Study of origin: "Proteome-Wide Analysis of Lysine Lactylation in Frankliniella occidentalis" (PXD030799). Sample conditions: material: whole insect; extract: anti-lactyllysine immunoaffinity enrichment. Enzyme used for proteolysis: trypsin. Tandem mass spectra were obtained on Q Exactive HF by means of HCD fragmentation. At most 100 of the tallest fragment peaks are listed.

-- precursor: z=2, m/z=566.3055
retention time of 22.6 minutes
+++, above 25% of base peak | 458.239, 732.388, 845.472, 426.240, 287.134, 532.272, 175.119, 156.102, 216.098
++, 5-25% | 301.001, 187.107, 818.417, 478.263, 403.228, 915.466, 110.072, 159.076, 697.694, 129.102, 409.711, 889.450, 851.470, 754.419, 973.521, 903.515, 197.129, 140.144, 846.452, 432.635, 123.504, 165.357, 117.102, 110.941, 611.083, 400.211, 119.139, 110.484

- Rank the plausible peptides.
    TGQIK(lac)EVER (0.90)

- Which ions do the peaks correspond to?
  - 732.388: y5
- 845.472: y6
- 287.134: b3
- 532.272: y4
- 175.119: y1
- 478.263: y7-H2O 2+
- 403.228: y3
- 159.076: b2
- 973.521: y7

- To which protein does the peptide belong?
  Clathrin heavy chain (LOC113213253, A0A6J1T8P2, Frankliniella occidentalis), residues 745 to 753 (not unique: other genes encoding it, 1).